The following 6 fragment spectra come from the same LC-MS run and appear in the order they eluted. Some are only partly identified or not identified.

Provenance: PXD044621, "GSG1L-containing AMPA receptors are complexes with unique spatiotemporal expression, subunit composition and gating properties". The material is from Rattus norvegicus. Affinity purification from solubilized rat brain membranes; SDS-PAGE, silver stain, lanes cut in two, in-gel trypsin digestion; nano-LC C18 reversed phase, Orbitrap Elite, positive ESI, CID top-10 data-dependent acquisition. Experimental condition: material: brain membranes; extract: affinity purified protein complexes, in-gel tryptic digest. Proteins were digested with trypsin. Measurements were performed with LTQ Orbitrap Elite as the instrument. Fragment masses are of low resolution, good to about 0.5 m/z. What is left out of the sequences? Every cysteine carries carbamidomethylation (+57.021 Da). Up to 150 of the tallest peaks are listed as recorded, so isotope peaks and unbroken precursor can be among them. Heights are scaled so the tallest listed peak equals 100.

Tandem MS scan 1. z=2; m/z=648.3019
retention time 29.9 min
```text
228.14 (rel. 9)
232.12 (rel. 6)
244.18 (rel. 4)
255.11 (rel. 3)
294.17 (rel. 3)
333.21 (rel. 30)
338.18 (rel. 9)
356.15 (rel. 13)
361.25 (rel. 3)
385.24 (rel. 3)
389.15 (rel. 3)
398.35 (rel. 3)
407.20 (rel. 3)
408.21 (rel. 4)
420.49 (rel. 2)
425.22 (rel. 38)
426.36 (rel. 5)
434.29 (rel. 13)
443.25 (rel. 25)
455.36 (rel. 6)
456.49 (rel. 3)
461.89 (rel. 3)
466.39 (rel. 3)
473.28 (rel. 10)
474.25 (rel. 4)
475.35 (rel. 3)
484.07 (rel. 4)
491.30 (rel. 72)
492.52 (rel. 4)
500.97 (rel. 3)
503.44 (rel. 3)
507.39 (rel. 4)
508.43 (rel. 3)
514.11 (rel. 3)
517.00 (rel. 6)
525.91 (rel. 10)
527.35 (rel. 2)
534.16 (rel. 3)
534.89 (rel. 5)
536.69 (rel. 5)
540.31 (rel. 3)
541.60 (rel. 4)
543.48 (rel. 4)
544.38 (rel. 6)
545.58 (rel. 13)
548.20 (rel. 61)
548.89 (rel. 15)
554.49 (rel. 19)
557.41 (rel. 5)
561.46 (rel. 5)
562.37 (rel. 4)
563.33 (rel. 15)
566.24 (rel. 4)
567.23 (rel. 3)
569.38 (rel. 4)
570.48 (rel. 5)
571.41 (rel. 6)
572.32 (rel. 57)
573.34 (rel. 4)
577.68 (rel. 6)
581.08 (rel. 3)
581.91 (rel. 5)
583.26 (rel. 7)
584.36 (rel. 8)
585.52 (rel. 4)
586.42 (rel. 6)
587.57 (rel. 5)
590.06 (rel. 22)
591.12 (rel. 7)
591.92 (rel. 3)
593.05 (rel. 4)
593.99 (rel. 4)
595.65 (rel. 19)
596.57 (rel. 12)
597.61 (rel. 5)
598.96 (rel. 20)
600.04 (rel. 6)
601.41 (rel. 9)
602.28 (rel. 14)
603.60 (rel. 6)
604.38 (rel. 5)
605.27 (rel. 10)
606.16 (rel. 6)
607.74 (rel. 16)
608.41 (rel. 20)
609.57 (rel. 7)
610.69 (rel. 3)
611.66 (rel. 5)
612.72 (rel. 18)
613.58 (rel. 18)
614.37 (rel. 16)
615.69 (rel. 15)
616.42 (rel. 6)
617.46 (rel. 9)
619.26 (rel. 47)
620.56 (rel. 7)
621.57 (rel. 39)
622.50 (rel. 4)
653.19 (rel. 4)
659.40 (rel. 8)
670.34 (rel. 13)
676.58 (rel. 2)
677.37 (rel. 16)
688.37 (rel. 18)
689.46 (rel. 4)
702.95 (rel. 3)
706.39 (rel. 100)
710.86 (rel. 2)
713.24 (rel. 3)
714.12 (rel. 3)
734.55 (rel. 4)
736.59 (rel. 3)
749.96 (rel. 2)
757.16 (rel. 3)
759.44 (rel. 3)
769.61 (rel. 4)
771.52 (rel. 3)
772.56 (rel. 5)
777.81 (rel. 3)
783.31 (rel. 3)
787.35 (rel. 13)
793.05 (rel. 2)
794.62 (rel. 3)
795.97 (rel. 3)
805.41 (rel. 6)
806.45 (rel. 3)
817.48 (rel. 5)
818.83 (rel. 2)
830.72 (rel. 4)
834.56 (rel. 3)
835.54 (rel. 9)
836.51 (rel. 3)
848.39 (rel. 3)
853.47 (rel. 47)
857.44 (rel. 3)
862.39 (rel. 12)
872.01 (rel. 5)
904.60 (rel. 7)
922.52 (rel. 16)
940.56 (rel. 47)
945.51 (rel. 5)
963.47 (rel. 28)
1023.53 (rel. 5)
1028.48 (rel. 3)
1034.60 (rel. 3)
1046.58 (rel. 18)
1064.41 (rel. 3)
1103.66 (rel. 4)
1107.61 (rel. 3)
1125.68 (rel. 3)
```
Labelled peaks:
232.12 → y2 +GR
333.21 → y3 +T
434.29 → y4 +T
491.30 → y5 +G
619.26 → y6 +Q
706.39 → y7 +S
853.47 → y8 +F
940.56 → y9 +S
563.33 → y11²⁺ +GQ
598.96 → y12²⁺ +A
228.14 → b3 +(fo)-AAG
356.15 → b4 +Q
443.25 → b5 +S
677.37 → b7 +FS
805.41 → b8 +Q
862.39 → b9 +G
963.47 → b10 +T
473.28 → y5-H2O
688.37 → y7-H2O
922.52 → y9-H2O
1107.61 → y11-H2O
338.18 → b4-H2O
425.22 → b5-H2O
572.32 → b6-H2O
659.40 → b7-H2O
787.35 → b8-H2O
1046.58 → b11-H2O
426.36 → b5-H2O iso1
806.45 → b8 iso1
Proposed peptide: (fo)-AAGQSFSQGTTGR, 85%
Protein: Catenin delta 2 (Ctnnd2, F1M787); Precursor neutral mass: 1294.589 Da

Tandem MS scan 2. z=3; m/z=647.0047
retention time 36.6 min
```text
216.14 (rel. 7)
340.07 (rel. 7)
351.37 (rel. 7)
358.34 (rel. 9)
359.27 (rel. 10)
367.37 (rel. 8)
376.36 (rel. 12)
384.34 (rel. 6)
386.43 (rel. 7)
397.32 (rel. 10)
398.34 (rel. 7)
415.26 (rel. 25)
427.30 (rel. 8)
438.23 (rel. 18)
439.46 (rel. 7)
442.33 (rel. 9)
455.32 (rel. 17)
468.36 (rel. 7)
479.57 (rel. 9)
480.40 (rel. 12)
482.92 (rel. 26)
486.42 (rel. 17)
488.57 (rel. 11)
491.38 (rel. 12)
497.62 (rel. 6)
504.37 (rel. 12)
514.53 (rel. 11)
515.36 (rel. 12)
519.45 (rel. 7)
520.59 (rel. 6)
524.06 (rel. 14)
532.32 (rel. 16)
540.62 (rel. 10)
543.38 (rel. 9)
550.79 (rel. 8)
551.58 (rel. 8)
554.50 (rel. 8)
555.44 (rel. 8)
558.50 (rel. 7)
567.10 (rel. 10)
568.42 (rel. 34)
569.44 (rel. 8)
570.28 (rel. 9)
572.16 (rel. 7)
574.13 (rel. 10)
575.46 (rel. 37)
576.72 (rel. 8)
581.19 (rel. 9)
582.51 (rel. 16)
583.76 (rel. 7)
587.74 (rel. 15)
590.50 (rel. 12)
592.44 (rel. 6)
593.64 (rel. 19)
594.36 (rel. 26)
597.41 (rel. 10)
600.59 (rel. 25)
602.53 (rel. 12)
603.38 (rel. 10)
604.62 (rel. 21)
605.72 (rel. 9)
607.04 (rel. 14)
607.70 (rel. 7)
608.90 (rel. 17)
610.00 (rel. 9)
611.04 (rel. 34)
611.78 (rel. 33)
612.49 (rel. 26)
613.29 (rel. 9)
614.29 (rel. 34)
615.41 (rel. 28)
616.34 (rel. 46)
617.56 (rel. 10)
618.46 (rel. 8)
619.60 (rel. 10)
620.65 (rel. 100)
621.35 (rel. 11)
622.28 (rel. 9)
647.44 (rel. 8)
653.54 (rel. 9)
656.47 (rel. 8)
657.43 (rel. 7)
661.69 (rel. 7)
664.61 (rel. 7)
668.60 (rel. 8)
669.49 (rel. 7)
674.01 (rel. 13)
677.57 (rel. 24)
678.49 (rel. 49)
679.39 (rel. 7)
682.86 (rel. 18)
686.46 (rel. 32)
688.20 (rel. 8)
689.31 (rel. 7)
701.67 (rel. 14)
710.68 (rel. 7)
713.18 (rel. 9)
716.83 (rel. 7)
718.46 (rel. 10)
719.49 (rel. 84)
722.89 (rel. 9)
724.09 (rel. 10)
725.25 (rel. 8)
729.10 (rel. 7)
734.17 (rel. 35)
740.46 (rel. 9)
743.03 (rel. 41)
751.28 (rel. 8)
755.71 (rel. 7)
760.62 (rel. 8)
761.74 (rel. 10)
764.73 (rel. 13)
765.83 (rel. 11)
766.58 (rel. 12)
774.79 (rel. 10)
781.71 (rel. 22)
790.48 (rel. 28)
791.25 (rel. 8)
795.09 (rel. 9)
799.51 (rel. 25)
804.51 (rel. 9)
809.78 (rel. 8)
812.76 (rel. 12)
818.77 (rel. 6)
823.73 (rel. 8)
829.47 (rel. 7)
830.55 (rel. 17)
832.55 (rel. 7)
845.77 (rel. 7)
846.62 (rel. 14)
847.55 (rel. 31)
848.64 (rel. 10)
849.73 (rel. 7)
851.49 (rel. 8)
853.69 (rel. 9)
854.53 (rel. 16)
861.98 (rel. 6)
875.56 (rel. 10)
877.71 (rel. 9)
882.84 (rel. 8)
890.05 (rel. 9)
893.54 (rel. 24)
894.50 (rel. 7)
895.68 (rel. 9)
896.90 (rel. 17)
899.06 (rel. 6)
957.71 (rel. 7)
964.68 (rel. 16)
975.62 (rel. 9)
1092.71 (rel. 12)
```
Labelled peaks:
376.36 → y3 +QTK
504.37 → y4 +Q
575.46 → y5 +A
719.49 → y7 +SG
847.55 → y8 +Q
975.62 → y9 +Q
488.57 → y9²⁺
524.06 → y10²⁺ +A
686.46 → y13²⁺ +QS(-h2o)Q
743.03 → y14²⁺ +L
799.51 → y15²⁺ +L
899.06 → y17²⁺ +AQ
455.32 → b5
568.42 → b6 +L
893.54 → b9 +QS(-h2o)Q
964.68 → b10 +A
482.92 → b10²⁺
1092.71 → b11 +Q
611.04 → b12²⁺ +Q
718.46 → b15²⁺ +SGA
846.62 → b17²⁺ +QQ
358.34 → y3-H2O
359.27 → y3-NH3
829.47 → y8-H2O
830.55 → y8-NH3
734.17 → y14-H2O²⁺
678.49 → b7-H2O
569.44 → b6 iso1
679.39 → b7-H2O iso1
848.64 → y8 iso1
894.50 → b9 iso1
Proposed peptide: AAAQLLQS(-h2o)QAQQSGAQQTK, 85%
Protein: Septin-11 (Septin11, B3GNI6); Precursor neutral mass: 1937.992 Da

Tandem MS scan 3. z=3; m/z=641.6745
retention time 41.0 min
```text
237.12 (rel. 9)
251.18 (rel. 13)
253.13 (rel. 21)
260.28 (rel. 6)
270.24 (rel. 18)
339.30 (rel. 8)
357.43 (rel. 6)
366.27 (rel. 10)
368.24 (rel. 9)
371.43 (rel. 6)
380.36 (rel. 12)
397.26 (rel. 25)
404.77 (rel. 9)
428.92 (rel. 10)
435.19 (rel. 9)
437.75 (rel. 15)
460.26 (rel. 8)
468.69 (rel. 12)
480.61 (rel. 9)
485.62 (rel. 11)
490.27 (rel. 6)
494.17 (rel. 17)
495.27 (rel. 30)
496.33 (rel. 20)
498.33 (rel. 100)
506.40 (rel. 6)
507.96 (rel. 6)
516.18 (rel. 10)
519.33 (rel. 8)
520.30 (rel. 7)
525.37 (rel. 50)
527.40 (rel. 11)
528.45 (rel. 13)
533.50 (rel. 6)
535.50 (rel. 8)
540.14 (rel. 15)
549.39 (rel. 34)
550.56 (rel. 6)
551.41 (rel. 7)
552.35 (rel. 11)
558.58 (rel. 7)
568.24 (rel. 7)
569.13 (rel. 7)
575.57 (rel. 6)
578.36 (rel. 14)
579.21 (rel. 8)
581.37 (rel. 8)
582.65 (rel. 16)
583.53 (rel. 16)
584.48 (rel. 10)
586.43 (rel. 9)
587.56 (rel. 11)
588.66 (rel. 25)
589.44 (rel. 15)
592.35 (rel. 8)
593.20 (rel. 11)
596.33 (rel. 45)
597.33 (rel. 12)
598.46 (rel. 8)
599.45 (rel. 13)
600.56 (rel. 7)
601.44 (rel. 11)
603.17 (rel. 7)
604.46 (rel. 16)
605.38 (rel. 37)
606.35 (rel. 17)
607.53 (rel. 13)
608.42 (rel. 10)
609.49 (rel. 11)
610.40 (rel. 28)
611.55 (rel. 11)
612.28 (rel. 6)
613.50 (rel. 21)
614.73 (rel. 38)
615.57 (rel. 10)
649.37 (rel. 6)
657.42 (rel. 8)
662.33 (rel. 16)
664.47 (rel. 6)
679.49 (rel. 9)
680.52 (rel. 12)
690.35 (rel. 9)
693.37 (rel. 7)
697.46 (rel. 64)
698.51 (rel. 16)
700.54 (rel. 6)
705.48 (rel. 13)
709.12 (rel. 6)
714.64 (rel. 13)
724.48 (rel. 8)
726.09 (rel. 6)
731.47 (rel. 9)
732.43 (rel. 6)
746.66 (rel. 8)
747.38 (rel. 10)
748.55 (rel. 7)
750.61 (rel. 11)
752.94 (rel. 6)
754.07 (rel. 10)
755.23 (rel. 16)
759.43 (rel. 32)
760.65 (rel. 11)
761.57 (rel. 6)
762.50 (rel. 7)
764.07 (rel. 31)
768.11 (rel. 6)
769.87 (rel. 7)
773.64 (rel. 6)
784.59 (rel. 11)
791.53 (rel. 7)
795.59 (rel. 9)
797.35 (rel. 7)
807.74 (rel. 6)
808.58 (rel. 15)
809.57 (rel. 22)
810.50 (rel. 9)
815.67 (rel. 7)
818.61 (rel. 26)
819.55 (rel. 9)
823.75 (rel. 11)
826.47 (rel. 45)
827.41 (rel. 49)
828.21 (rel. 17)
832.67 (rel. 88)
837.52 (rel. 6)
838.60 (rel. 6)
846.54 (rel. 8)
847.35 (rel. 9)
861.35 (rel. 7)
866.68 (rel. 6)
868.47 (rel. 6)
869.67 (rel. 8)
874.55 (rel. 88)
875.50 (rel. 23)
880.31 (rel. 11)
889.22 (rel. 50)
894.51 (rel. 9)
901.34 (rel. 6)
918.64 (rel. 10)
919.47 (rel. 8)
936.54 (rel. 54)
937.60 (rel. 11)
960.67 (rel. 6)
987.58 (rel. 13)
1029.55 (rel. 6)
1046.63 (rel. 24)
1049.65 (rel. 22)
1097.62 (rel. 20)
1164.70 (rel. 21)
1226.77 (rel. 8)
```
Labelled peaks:
260.28 → y2 +LK
397.26 → y3 +H
496.33 → y4 +V
610.40 → y5 +N
697.46 → y6 +S
808.58 → y7 +E(-h2o)
936.54 → y8 +Q
468.69 → y8²⁺
1049.65 → y9 +L
525.37 → y9²⁺
1164.70 → y10 +D
664.47 → y11²⁺ +Y
827.41 → y14²⁺ +PQT
270.24 → b2 +LR
495.27 → b4 +PQ
596.33 → b5 +T
759.43 → b6 +Y
874.55 → b7 +D
987.58 → b8 +L
657.42 → b11²⁺ +QE(-h2o)S
764.07 → b13²⁺ +NV
832.67 → b14²⁺ +H
889.22 → b15²⁺ +L
592.35 → y5-H2O
578.36 → b5-H2O
1097.62 → b9-H2O
339.30 → a3
731.47 → a6
380.36 → b6²⁺ or y3-NH3
714.64 → b12²⁺ or y12²⁺
597.33 → b5 iso1
611.55 → y5 iso1
698.51 → y6 iso1
875.50 → b7 iso1
937.60 → y8 iso1
Proposed peptide: LRPQTYDLQE(-h2o)SNVHLK, 35%
Precursor neutral mass: 1922.002 Da

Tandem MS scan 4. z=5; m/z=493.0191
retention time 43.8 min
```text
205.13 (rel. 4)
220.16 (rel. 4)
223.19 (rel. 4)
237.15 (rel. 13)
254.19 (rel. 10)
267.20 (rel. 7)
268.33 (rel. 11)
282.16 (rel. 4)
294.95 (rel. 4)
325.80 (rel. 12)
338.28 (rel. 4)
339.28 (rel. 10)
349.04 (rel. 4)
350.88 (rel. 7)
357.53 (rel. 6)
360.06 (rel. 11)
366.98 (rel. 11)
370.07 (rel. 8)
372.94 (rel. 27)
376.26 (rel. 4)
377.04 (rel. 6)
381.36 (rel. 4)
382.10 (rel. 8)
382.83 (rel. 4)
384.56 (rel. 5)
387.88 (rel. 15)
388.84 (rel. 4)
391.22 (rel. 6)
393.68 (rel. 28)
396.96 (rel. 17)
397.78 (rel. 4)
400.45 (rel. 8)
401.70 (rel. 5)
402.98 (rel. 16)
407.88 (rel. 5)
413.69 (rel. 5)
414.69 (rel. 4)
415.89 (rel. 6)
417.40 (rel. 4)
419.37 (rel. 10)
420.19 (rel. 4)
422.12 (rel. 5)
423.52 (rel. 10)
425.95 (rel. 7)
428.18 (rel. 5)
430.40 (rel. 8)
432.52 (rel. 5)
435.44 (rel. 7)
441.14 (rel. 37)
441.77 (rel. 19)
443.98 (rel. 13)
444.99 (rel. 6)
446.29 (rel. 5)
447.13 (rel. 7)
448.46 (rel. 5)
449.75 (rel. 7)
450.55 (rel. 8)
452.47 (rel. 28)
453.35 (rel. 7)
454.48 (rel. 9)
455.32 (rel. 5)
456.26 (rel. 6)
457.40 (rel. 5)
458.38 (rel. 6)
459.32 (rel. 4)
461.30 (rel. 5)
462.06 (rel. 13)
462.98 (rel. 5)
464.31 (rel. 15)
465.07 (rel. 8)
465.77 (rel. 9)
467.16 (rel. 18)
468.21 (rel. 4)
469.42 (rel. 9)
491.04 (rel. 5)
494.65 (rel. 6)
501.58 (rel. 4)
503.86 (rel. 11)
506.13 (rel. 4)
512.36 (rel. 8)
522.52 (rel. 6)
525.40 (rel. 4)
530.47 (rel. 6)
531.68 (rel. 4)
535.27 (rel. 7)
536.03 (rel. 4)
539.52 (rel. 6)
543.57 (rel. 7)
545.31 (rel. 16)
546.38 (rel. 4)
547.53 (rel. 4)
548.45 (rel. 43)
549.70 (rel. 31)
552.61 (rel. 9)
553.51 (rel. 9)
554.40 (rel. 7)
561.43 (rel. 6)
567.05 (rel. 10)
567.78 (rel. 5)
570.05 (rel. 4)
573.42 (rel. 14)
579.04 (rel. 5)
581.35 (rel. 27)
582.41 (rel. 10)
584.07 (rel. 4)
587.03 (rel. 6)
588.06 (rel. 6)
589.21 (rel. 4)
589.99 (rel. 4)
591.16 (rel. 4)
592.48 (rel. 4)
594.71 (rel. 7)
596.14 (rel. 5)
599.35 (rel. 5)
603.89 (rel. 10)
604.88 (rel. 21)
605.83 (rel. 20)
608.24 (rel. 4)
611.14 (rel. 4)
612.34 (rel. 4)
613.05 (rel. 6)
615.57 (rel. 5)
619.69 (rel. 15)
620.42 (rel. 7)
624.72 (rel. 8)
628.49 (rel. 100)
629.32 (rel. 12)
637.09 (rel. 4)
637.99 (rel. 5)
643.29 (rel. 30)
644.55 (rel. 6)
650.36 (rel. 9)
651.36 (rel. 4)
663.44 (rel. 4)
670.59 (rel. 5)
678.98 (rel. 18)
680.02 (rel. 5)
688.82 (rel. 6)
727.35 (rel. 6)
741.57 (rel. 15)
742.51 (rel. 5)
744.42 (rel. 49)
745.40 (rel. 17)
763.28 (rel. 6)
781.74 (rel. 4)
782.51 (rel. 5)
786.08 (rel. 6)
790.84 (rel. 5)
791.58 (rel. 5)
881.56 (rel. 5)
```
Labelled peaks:
338.28 → y2 +YR
452.47 → y3 +N
581.35 → y4 +E
744.42 → y5 +Y
372.94 → y5²⁺
881.56 → y6 +H
441.14 → y6²⁺
548.45 → y8²⁺ +DV
628.49 → y9²⁺ +C
678.98 → y10²⁺ +T
267.20 → b2 +(fo)-TH
535.27 → b4 +MH
268.33 → b4²⁺
650.36 → b5 +D
325.80 → b5²⁺
503.86 → b8²⁺ +LKD
603.89 → b10²⁺ +VT
741.57 → b12²⁺ +CD
453.35 → y3 iso1
582.41 → y4 iso1
651.36 → b5 iso1
Proposed peptide: (fo)-THMHDLKDVTCDVHYENYR, 75%; alternatively T(fo)HMHDLKDVTCDVHYENYR, 10%
The fragments leave the site open.
Precursor neutral mass: 2460.059 Da

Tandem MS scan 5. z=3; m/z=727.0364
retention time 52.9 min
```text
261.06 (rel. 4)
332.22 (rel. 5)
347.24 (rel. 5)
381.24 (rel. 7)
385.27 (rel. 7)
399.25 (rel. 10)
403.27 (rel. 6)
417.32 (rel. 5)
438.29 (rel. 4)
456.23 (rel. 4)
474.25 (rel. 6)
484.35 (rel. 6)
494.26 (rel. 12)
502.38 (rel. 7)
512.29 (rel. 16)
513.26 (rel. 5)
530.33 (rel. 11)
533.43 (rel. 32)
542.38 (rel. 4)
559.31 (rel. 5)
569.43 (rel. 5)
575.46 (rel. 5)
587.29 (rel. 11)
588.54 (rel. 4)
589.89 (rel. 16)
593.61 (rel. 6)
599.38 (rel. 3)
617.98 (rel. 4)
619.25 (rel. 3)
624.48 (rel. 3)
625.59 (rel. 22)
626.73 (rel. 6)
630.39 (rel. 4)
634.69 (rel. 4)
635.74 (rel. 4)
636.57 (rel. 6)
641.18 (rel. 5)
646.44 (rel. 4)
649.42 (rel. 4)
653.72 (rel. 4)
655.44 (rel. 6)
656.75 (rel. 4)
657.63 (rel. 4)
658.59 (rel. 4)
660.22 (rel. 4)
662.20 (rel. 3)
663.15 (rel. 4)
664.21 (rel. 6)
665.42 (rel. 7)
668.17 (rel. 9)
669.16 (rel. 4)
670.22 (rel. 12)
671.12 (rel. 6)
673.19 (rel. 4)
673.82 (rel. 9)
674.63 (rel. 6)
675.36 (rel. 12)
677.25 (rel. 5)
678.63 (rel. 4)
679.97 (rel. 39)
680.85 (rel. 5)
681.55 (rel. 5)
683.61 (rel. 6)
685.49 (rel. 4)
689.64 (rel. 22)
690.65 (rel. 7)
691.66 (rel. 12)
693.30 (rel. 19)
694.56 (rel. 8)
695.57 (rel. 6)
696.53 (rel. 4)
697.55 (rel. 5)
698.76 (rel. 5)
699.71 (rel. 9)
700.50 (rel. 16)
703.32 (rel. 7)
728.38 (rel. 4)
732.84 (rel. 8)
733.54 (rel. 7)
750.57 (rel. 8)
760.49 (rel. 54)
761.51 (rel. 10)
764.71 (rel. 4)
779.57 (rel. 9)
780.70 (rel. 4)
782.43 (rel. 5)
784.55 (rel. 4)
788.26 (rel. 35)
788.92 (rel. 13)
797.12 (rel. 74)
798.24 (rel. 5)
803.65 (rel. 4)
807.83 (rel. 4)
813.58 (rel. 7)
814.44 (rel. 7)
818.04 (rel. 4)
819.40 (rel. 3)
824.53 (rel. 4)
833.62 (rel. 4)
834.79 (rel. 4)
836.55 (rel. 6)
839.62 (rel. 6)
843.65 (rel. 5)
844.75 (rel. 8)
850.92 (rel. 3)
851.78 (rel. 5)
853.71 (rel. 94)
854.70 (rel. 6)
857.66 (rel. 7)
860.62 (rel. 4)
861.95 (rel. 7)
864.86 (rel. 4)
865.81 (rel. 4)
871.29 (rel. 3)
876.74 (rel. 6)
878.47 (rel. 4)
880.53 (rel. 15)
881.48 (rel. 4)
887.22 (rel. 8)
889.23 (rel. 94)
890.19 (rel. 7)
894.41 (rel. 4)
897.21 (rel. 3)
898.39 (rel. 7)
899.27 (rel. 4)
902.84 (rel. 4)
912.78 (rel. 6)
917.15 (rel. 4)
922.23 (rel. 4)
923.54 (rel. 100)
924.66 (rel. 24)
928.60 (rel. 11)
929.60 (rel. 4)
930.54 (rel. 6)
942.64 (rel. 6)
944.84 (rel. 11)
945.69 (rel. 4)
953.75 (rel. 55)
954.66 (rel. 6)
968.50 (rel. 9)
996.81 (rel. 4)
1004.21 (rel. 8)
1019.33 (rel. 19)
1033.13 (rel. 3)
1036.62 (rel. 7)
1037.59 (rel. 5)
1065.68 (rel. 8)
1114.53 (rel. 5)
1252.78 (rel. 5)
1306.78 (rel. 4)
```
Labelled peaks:
928.60 → y8
533.43 → y9²⁺ +H
589.89 → y10²⁺ +L
625.59 → y11²⁺ +A
689.64 → y12²⁺ +Q
732.84 → y13²⁺ +S
797.12 → y14²⁺ +Q
853.71 → y15²⁺ +L
889.23 → y16²⁺ +A
953.75 → y17²⁺ +E
1019.33 → y18²⁺ +M
679.97 → y18³⁺
403.27 → b4
474.25 → b5 +A
587.29 → b6 +L
930.54 → b9 +QSQ
1114.53 → b11 +AL
929.60 → y8 iso1
Proposed peptide: AAMEALQSQALHATS(fo)QQPLR, 50%; alternatively AAMEALQSQALHAT(fo)SQQPLR, 40%
The fragments leave the site open.
Protein: Septin-8 (Septin8, B0BNF1); Precursor neutral mass: 2178.087 Da

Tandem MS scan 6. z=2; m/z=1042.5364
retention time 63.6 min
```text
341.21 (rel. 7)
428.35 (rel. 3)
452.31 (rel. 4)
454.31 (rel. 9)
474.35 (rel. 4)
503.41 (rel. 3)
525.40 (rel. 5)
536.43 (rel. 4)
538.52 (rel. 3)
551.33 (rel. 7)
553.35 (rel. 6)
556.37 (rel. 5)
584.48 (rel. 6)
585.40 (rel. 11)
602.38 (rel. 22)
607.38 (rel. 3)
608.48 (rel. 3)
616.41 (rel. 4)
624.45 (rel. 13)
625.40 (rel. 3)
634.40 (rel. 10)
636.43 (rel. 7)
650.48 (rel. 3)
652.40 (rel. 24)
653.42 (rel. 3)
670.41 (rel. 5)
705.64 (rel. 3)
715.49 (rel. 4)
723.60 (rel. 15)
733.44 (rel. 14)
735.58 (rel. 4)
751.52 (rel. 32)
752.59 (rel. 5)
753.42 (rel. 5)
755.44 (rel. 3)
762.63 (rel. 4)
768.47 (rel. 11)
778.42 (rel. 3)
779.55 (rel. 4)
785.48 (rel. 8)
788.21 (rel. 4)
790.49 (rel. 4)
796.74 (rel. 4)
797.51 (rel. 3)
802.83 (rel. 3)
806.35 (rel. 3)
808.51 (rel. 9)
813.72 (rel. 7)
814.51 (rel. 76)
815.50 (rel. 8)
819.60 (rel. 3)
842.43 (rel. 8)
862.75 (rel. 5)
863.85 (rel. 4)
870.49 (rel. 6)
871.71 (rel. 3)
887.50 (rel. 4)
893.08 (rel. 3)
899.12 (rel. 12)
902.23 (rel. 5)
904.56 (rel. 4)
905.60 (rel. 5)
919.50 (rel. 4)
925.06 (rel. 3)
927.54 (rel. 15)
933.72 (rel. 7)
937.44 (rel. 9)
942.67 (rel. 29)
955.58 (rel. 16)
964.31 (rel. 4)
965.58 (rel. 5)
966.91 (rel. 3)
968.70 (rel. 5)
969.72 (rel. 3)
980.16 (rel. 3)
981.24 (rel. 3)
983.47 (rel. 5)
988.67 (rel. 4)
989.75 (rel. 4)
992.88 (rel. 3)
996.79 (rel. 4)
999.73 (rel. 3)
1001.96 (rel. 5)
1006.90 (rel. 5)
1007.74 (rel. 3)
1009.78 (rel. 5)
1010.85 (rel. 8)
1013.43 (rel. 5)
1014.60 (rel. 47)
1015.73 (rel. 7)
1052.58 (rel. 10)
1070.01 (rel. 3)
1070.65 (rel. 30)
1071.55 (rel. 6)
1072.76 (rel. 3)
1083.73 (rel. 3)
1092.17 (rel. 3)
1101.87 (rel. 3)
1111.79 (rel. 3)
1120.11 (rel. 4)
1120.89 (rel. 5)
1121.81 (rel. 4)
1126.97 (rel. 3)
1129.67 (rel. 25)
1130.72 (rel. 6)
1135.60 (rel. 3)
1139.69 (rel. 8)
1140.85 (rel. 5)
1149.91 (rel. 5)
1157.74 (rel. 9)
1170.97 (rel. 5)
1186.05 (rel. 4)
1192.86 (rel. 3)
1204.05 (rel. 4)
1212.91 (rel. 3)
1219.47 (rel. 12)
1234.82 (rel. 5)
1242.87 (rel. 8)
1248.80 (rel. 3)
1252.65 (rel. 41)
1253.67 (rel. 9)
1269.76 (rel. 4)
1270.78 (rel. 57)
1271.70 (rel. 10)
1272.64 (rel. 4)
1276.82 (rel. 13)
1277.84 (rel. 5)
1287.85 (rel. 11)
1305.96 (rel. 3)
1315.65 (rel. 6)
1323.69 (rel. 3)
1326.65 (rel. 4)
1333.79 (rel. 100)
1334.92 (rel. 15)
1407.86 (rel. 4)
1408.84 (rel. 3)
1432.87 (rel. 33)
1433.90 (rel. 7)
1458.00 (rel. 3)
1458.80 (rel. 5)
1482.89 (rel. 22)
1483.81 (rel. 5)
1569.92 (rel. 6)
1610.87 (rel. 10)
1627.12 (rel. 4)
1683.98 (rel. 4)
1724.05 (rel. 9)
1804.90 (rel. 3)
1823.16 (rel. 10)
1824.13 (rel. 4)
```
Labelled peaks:
474.35 → y4
602.38 → y5 +Q
814.51 → y7 +PD
927.54 → y8 +L
1014.60 → y9 +S
1129.67 → y10 +D
1276.82 → y11 +F
1333.79 → y12 +G
1432.87 → y13 +V
1569.92 → y14 +H
1683.98 → y16 +GG
899.12 → y17²⁺ +L
942.67 → y18²⁺ +S
652.40 → b7
751.52 → b8 +V
808.51 → b9 +G
955.58 → b10 +F
1070.65 → b11 +D
1157.74 → b12 +S
1270.78 → b13 +L
1482.89 → b15 +PD
1610.87 → b16 +Q
1724.05 → b17 +L
1823.16 → b18 +V
584.48 → y5-H2O
585.40 → y5-NH3
634.40 → b7-H2O
733.44 → b8-H2O
790.49 → b9-H2O
1052.58 → b11-H2O
1139.69 → b12-H2O
1252.65 → b13-H2O
624.45 → a7
723.60 → a8
653.42 → b7 iso1
752.59 → b8 iso1
815.50 → y7 iso1
1015.73 → y9 iso1
1071.55 → b11 iso1
1130.72 → y10 iso1
1140.85 → b12-H2O iso1
1253.67 → b13-H2O iso1
1271.70 → b13 iso1
1277.84 → y11 iso1
1334.92 → y12 iso1
1433.90 → y13 iso1
1483.81 → b15 iso1
1824.13 → b18 iso1
Proposed peptide: SLSLGGHVGFDSLPDQLVS(fo)K, 90%
Protein: Septin-8 (Septin8, B0BNF1); Precursor neutral mass: 2083.058 Da